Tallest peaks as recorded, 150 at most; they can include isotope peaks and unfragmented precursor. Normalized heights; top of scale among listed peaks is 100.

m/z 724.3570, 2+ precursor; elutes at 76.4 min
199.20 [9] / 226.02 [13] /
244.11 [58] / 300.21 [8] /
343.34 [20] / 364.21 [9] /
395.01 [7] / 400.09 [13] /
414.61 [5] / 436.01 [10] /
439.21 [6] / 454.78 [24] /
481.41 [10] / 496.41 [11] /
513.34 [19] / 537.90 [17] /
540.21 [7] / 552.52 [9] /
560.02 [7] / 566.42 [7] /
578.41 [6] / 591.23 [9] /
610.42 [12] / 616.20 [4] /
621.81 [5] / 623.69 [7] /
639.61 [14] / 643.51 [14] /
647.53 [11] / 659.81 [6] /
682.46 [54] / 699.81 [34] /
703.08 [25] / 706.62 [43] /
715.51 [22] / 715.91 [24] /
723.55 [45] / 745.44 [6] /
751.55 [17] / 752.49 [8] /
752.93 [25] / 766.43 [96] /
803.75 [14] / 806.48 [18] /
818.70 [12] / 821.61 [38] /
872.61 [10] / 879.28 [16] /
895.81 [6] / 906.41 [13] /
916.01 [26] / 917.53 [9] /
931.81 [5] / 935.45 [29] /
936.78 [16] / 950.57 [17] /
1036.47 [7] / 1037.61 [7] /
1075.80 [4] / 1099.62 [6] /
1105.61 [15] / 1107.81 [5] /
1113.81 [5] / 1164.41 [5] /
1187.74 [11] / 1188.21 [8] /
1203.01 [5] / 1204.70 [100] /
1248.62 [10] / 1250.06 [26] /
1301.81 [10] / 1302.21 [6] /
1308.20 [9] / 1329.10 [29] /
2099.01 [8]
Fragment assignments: y2 +PK (244.11) | y3 +V (343.34) | y6 +ENG (643.51) | y7 +Y (806.48) | y8 +E (935.45) | y11 +VTI (1248.62) | b5 (513.34) | b10 (1105.61) | b11 +V (1204.70) | b12 +P (1301.81) | y10-H2O^2+ (566.42) | b5-NH3 or y5-H2O (496.41) | y8-H2O or b8-NH3 (917.53) | precursor-H2O^2+ (715.51)
Plausible peptides:
- AQVTIEYENGVPK (near certain)
Calculated monoisotopic mass: 1446.7355 Da; Mass error: -24.9 ppm; Share of listed intensity explained: 27%; Bond coverage: 7 of 12; Protein match: S-adenosylmethionine synthase (metK2, A0A975BC01); Species: Desulfonema limicola

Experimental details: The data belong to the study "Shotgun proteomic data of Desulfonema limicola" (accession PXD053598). Species sampled: Desulfonema limicola str. Jadebusen. The enzyme used for digestion was trypsin. Instrument: Bruker Daltonics amaZon series. Fragment masses are of low resolution, good to about 0.5 m/z.